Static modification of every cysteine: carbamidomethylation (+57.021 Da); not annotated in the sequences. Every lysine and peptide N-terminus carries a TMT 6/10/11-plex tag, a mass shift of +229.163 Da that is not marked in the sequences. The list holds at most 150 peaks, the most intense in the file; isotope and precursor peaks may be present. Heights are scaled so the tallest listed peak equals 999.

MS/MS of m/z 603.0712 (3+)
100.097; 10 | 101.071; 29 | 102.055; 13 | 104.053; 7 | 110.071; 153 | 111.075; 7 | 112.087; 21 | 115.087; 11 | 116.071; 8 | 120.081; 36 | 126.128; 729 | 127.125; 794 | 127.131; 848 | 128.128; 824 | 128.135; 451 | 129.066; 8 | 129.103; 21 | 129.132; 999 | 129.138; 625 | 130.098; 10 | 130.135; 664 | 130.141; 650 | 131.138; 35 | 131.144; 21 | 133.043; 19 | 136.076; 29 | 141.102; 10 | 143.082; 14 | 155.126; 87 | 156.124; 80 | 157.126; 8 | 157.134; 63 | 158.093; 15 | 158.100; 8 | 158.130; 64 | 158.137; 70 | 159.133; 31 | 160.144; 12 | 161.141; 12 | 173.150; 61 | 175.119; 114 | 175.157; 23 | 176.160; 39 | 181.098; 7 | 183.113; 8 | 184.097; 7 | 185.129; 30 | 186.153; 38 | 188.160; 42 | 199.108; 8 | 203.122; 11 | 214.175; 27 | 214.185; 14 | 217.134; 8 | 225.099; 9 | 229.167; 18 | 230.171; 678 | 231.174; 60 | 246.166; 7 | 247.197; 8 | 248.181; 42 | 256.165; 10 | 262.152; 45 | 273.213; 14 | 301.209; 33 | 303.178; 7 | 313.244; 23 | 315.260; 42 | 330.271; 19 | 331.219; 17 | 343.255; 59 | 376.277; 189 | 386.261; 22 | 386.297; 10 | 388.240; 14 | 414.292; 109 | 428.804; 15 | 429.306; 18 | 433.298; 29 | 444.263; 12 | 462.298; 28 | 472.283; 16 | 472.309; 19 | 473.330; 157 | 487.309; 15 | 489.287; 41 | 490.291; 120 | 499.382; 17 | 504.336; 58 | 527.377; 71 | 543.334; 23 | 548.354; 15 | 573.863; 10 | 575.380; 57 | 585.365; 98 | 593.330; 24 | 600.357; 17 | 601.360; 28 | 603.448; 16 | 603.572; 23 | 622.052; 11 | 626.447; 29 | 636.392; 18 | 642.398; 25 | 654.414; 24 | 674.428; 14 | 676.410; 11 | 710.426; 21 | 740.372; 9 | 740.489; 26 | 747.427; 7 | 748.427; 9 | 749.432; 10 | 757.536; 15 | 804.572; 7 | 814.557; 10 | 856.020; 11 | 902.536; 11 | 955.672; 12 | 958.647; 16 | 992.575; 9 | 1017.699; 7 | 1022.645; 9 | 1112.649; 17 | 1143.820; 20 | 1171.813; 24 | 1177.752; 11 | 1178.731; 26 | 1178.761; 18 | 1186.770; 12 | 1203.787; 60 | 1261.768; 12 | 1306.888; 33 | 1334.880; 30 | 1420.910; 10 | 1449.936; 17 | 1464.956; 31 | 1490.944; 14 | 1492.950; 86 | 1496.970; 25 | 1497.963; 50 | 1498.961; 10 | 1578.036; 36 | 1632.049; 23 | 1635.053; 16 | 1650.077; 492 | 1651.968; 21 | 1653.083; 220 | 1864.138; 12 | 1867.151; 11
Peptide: LNKKYPK
Certainty: very likely
Chemical formula: C74[13C]16H151N15[15N]4O18; Matched intensity: 67%; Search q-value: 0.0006; Source protein: Large ribosomal subunit protein uL1m (MRPL1, Q9BYD6); Location: 214-220; Order taken from the database: N2-K3
Assignments: 129.13 reporter, 127.13 reporter, 128.13 reporter, 127.13 reporter, 126.13 reporter, 230.17 cleaved tag, 130.14 reporter, 130.14 reporter, 129.14 reporter, 128.14 reporter, 376.28 y1, 473.33 y2, 231.17 cleaved tag M+1, 343.26 b1, 315.26 a1, 131.14 reporter, 1306.89 a5, 1464.96 y6, 1334.88 b5, 136.08 imm. Y, 1171.81 b4, 131.14 reporter, 1143.82 a4, 429.31 a2, 636.39 y3, 814.56 b3

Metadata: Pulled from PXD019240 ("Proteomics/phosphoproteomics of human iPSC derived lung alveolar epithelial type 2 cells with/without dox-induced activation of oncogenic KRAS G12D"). The sample analysed here came from Homo sapiens. Experimental condition: strain: iPSC line with NKX2-1 GFP and SFTPC tdTomato reporters; material: iPSC-derived alveolar epithelial type 2 cells; genotype: doxycycline-inducible KRAS G12D in AAVS1; extract: whole proteome; tmt mix: doxycycline vs vehicle. Digestion: trypsin. The mass spectrometer used for acquisition was Q Exactive HF-X. Fragments with a clear isotope pattern were recalculated as singly charged ions.